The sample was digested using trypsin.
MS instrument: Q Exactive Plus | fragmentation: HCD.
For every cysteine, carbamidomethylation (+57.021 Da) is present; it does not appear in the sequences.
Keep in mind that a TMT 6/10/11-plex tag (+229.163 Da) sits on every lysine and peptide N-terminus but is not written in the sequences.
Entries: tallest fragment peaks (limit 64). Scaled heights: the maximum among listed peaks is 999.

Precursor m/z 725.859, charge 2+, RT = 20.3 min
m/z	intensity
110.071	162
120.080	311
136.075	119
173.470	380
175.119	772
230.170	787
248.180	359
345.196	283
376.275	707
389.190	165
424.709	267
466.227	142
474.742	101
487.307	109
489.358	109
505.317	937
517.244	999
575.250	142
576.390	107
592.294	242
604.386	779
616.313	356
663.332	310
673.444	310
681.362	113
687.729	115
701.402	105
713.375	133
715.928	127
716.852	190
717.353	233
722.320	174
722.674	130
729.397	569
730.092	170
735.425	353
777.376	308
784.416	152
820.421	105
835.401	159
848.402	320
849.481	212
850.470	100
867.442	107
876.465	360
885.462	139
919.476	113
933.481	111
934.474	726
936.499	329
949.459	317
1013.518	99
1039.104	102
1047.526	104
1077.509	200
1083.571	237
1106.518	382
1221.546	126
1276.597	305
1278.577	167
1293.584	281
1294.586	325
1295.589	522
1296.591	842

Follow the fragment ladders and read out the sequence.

A neutral mass of 1449.703 Da follows from the precursor at m/z 725.859 with charge 2+.

Take water plus a proton (19.018) as the start and read the y series from the C-terminus:
y1 175.119: +156.101 = R
y? 575.250: +400.131 = an unassigned stretch
y? 722.320: +147.070 = F
y? 835.401: +113.081 = L/I
y? 934.474: +99.073 = V
y? 1106.518: +172.044 = a gap that fits D + G (order open)
From the last y ion to the whole peptide (MH+): 344.19 = D with the terminal +229.16

b series, N-terminal end first, starting from the mass of a proton (1.007):
b1 345.196: +344.189 = D with the terminal +229.16
b3 517.244: +172.048 = a gap that fits D + G (order open)
b4 616.313: +99.069 = V
b5 729.397: +113.084 = L/I
b6 876.465: +147.068 = F
b7 933.481: +57.016 = G
b? 1047.526: +114.045 = maybe N, or G + G
b? 1276.597: +229.071 = a gap that fits D + N (order open)
Delta mass, final b ion to full peptide (MH+ minus water): 156.10 = R

Reading, N- to C-terminus: D<gap 172.048>VLFG<gap 114.045><gap 229.071>R (unresolved stretches are given as masses). L = Leu or Ile.

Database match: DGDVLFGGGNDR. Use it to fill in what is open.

172.048 Da is GD, whose residues add up to 172.048.
114.045 Da is GG, whose residues add up to 114.043.
229.071 Da is ND, whose residues add up to 229.070.
Whole peptide: calculated 1449.705 Da, measured 1449.703.

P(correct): 99%
Matched peaks: imm F 120.080; y_1+ 175.119; cleaved tag 230.170; b_1+ 345.196; b_3+ 517.244; y_6+ 575.250; b_4+ 616.313; a_5+ 701.402; precursor-H2O++ 716.852; precursor-H2O++ isotope 717.353; y_7+ 722.320; b_5+ 729.397; y_8+ 835.401; b_6+ 876.465; b_7+ 933.481; y_9+ 934.474; b_9+ 1047.526; y_11+ 1106.518; b_11+ 1276.597